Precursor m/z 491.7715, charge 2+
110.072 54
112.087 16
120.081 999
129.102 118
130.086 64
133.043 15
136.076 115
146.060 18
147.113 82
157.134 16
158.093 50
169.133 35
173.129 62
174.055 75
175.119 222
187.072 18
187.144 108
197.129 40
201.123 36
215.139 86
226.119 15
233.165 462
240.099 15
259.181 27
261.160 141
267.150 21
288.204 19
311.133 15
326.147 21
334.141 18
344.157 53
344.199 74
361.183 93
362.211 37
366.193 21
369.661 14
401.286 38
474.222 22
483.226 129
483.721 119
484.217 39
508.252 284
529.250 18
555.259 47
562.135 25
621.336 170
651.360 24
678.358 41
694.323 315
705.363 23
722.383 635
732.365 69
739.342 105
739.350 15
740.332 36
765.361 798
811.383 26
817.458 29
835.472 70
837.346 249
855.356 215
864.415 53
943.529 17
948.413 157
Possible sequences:
- FLTLFGER, probability 99%
Elemental formula: C47H71N11O12; Theoretical neutral mass: 981.5284 Da; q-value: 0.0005; Source protein: Myosin regulatory light chain sqh (LOC118274584, A0A2H1W6X1); Protein positions: 88-95; Observed mass: 981.528 Da; Cleavage: one end was not made by the enzyme
Marked peaks: immonium R-NH3 (112.087), immonium F (120.081), y1-NH3 (158.093), y1 (175.119), internal GE (187.072), internal LT-CO (187.144), internal LT-H2O (197.129), internal LT (215.139), a2 (233.165), b2 (261.160), internal FGE (334.141), y3-NH3 (344.157), b3-H2O (344.199), y3 (361.183), b3 (362.211), y4 (508.252), y5 (621.336), y6-NH3 (705.363), y6 (722.383), y7-H2O (817.458), y7 (835.472)

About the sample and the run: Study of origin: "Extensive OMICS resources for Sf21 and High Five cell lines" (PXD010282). Species in the dataset: Spodoptera frugiperda and Trichoplusia ni. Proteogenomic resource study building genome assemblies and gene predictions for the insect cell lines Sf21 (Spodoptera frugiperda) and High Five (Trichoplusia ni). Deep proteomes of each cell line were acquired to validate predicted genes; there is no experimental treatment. Conditions of this sample: strain: Sf21; material: cells; extract: tryptic peptides, high pH reversed-phase prefractionated; method: MaxQuant Andromeda peak list, HCD FTMS. Digestion enzyme: trypsin. Charge deconvolution was applied to those fragments whose charge was readable.